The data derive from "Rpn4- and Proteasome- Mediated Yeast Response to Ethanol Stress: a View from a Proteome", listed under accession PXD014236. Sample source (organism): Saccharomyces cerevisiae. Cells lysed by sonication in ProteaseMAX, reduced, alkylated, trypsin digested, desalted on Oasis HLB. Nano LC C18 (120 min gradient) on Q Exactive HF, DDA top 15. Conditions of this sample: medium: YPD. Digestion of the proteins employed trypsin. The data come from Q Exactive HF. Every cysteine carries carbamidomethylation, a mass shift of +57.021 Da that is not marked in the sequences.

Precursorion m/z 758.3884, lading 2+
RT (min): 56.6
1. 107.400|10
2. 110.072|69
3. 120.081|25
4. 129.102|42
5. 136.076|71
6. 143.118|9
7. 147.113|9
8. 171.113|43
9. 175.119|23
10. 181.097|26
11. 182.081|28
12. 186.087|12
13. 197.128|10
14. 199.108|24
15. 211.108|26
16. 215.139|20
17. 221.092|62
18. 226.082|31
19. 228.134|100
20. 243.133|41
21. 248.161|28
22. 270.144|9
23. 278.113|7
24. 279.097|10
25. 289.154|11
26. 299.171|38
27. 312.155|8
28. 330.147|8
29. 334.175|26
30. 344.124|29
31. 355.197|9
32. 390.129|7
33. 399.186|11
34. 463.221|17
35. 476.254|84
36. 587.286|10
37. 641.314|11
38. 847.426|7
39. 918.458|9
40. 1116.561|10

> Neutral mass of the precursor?
M = (m/z − 1.00728) × 2 = 1514.762 Da.

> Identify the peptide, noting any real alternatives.
LNATPTAELEPMTK
Assignment confidence: 0.99

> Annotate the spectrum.
| m/z | ion |
|---|---|
| 129.102 | y1-H2O |
| 147.113 | y1 |
| 211.108 | b2-NH3 |
| 228.134 | b2 |
| 248.161 | y2 |
| 270.144 | internal ATP |
| 299.171 | b3 |
| 330.147 | internal PMT |
| 399.186 | internal PTAE |
| 476.254 | y4 |
| 587.286 | y5-H2O |
| 641.314 | internal PTAELE |
| 847.426 | y7 |
| 918.458 | y8 |
| 1116.561 | y10 |

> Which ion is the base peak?
The peak at m/z 228.134 is b2: the first 2 residues (LN), charge 1+.

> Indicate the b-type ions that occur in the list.
b2 and b3.